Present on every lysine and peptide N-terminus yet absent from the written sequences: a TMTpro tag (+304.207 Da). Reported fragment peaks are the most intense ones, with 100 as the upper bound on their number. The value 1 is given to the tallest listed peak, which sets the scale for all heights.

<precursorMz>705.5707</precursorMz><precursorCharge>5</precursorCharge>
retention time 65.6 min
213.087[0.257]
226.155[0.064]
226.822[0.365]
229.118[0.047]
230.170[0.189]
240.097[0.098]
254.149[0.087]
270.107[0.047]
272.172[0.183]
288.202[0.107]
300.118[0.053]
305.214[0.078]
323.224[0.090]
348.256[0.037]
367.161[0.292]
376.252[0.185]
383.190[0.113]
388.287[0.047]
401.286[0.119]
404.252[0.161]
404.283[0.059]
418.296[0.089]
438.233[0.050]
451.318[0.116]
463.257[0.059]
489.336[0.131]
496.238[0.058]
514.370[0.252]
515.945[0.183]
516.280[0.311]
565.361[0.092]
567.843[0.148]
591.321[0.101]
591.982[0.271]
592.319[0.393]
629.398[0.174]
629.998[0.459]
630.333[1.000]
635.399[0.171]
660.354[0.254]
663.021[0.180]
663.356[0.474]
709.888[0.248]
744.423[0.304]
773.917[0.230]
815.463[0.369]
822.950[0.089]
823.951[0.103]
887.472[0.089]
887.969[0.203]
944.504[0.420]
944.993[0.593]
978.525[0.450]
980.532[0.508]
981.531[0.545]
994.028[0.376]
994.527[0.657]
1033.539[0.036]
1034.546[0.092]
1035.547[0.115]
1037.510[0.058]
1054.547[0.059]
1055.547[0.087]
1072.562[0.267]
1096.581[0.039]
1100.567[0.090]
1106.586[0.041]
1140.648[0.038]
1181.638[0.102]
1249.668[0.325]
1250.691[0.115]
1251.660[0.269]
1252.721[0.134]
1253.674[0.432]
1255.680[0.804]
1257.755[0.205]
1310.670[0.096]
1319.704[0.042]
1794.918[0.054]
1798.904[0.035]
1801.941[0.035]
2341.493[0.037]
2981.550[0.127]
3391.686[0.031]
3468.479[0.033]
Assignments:
- y(2) +LR, 288.202
- y(3) +I, 401.286
- y(4) +I, 514.370
- y(5) +D, 629.398
- y(6) +D, 744.423
- y(7) +A, 815.463
- y(9) +EQ, 1072.562
- y(12)++ +PGV, 663.356
- b(1) +A, 376.252
- b(2) +L, 489.336
- b(8), 1181.638
- b(8)++, 591.321
- b(11)+++ +HVQ, 515.945
- b(12)++ +V, 822.950
- b(13)++ +E, 887.472
- b(13)+++, 591.982
- b(14)+++ +N, 629.998
- b(15)++ +V, 994.028
- b(15)+++, 663.021
- y(8)-H2O++, 463.257
- y(9)-H2O, 1054.547
- y(9)-NH3, 1055.547
- b(16)-H2O++, 1033.539
- a(1), 348.256
- int(PGV), 254.149
- int(DPG), 270.107
- int(PDPG), 367.161
- int(PGVE), 383.190
- intact tag, 305.214
- b(11)+++ iso1, 516.280
- b(13)+++ iso1, 592.319
- b(14)+++ iso1, 630.333
- b(15)++ iso1, 994.527
Proposed peptide: ALTYHGPHHVQVENVPDPGVEQADDIILR
Certainty: 99%
PTMs: only the fixed ones; Elemental formula: C150[13C]7H244N42[15N]2O48; Theoretical neutral mass: 3522.8180 Da; Mass error: -0.3 ppm; Share of listed intensity explained: 45%; Backbone bonds with an ion: 16 of 28; Measured neutral mass: 3522.817 Da; Order taken from the database: T3-H8, H9-Q11, P16-D17, P18-V20, E21-Q22, L28-R29

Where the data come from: The enzyme used for digestion was trypsin. The spectra were recorded on Orbitrap Fusion Lumos.